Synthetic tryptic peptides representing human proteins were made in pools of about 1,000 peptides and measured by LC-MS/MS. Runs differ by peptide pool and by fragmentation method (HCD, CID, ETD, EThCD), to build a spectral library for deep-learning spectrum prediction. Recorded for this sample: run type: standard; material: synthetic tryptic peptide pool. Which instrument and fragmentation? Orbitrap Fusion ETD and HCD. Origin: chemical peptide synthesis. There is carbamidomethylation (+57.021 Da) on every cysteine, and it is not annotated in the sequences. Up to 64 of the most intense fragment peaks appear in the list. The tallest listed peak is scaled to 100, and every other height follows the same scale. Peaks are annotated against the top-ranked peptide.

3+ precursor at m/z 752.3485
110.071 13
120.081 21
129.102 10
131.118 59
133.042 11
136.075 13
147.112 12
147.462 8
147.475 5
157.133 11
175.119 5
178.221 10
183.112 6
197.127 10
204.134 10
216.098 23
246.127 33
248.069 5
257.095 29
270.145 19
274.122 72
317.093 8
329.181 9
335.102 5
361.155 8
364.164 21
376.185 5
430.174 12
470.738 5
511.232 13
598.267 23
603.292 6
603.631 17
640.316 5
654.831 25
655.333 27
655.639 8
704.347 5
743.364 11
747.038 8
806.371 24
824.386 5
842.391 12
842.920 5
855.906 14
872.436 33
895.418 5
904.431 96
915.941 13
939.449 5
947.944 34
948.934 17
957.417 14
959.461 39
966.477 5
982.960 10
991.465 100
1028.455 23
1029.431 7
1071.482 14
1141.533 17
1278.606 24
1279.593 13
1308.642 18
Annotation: 147.112 (y1+) | 204.134 (y2+) | 364.164 (y3+) | 511.232 (y4+) | 598.267 (y5+) | 842.391 (y7+) | 957.417 (y8+) | 1028.455 (y9+) | 1141.533 (y10+) | 1278.606 (y11+) | 806.371 (y14++) | 855.906 (y15++) | 904.431 (y16++) | 947.944 (y17++) | 991.465 (y18++) | 1071.482 (y19++) | 274.122 (b2+) | 361.155 (b3+) | 129.102 (y1-H2O+) | 824.386 (y7-H2O+) | 872.436 (y16-CH4SO++) | 895.418 (y16-H2O++) | 915.941 (y17-CH4SO++) | 959.461 (y18-CH4SO++) | 430.174 (b4-H2O+) | 246.127 (a2+) | 197.127 (int(PV)) | 248.069 (int(CS)) | 317.093 (int(CSS-H2O)) | 335.102 (int(CSS)) | 110.071 (H immonium) | 120.081 (F immonium) | 133.042 (C(cam) immonium) | 1279.593 (y11+ iso1)
Top candidate: LCSSPVSM[Oxidation]VHLADMLSFCGK - 99%
Modified residues: oxidation on M8 | Calculated monoisotopic mass: 2254.0255 Da | Error: -0.8 ppm | Matched intensity: 66% | Cleavages seen: 16 of 19 | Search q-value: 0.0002 | Stretches of unproven order: S7-V9, M14-L15